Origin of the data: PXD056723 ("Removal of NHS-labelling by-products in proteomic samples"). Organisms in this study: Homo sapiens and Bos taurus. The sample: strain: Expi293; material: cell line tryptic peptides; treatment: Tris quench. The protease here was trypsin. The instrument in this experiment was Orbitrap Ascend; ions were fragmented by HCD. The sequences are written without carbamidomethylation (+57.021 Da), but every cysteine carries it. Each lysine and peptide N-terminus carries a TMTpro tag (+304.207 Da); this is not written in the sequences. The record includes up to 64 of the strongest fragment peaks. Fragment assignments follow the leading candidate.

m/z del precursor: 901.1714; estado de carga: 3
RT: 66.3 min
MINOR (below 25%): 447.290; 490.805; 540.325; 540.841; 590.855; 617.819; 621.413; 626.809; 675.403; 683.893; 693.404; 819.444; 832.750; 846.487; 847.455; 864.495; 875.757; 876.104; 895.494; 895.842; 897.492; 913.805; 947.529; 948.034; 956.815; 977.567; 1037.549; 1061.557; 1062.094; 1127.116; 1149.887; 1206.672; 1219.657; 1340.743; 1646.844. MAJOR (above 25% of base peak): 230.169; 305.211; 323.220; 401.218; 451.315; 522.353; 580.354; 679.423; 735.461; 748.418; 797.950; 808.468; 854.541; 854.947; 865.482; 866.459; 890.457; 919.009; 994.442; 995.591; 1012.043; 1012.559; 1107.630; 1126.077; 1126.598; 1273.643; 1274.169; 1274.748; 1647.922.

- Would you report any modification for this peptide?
  Nope.

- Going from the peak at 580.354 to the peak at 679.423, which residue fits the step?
  The gap amounts to 99.069; the matching residue is valine (V) at residue mass 99.068.

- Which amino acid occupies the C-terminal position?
  It is lysine (K).

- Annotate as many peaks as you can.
  451.315 y1 +K, 580.354 y2 +E, 679.423 y3 +V, 808.468 y4 +E, 865.482 y5 +G, 1206.672 y8 +VLE, 490.805 b3(2+) +NKE, 540.325 b4(2+) +V, 590.855 b5(2+) +T, 683.893 b6(2+) +W, 748.418 b7(2+) +E, 797.950 b8(2+) +V, 919.009 b10(2+) +LE, 947.529 b11(2+) +G, 1012.043 b12(2+) +E, 1061.557 b13(2+) +V, 1126.077 b14(2+) +E, 895.494 prec-NH3(3+), 305.211 whole tag, 948.034 b11(2+) isotope

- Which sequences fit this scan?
  NKEVTWEVLEGEVEK - 0.99

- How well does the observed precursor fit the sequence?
  The theoretical value, m/z 901.1791, yields a relative error of -8.6 ppm.

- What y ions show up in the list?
  y1, y2, y3, y4, y5 and y8.